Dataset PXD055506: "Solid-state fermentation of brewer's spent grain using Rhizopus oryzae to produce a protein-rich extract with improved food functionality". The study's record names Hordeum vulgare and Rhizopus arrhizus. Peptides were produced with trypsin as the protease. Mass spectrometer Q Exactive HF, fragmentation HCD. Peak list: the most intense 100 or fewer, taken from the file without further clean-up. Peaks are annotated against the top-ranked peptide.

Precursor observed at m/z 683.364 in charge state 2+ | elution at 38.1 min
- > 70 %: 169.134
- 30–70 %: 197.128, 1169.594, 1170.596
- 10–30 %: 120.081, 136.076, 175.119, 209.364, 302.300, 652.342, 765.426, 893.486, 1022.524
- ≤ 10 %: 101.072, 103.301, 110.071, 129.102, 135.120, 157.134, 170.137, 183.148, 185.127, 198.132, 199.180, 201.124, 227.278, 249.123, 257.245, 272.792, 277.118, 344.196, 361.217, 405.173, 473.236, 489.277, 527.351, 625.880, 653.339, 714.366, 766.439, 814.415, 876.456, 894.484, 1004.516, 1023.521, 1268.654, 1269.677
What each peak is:
175.119 → y1
361.217 → y3
489.277 → y4
652.342 → y5
765.426 → y6
893.486 → y7
1022.524 → y8
1169.594 → y9
1268.654 → y10
197.128 → b2
344.196 → b3
473.236 → b4
876.456 → y7-NH3
1004.516 → y8-H2O
169.134 → a2
249.123 → internal FE-CO
277.118 → internal FE
101.072 → imm Q
120.081 → imm F
136.076 → imm Y
170.137 → a2 M+1
198.132 → b2 M+1
653.339 → y5 M+1
894.484 → y7 M+1
1023.521 → y8 M+1
1170.596 → y9 M+1
Top candidate: PVFEQLYQSVR
Probability correct: 99%
Mods: none | Chemical formula: C63H96N16O18 | Cleavages seen: 9 of 10 | Observed mass: 1364.713 Da